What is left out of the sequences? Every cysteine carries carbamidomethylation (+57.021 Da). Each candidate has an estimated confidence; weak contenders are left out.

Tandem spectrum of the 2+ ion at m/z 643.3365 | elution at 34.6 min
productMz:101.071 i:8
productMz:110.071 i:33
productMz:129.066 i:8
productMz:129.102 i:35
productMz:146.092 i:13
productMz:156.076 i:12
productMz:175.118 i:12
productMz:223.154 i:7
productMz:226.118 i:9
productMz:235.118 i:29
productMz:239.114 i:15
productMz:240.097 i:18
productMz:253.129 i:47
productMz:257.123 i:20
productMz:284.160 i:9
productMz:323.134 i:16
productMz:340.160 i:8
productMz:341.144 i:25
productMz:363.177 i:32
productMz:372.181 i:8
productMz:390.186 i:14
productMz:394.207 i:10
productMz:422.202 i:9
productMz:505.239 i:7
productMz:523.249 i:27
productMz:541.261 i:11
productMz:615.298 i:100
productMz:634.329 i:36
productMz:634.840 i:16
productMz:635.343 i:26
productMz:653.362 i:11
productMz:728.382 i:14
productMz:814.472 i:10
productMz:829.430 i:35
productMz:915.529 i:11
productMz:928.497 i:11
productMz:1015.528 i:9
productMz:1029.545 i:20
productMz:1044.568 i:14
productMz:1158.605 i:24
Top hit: QQTVTIPQHPH
Conf.: near certain
PTMs: none | Molecular formula: C56H88N18O17 | Matched intensity: 66% | Backbone bonds with an ion: 8 of 10 | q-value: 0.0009 | Precursor neutral mass: 1284.658 Da
Assignments:
mz,ion
101.071,a1+
110.071,imm(H)
156.076,y1+
226.118,internal-PQ
235.118,y2-H2O+
239.114,b2-H2O+
240.097,b2-NH3+
253.129,y2+
257.123,b2+
340.160,b3-H2O+
341.144,b3-NH3+
363.177,internal-PQH
390.186,y3+
541.261,b5-NH3+
615.298,y5+
634.329,precursor-H2O++
653.362,b6-H2O+
728.382,y6+
829.430,y7+
928.497,y8+
1015.528,b9-H2O+
1029.545,y9+

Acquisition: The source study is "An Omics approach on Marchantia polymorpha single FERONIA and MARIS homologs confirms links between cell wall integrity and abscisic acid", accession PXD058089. Biological source: Marchantia polymorpha. Experimental condition: run type: fraction series; material: thallus with rhizoids; pooled conditions: Tak-1, Tak-2, Mpfer-1, Mpmri-1; extract: strong cation exchange fractionation; fraction: SCX fraction 7. Digestion enzyme: trypsin. The instrument was Q Exactive Plus, and the fragmentation method was HCD.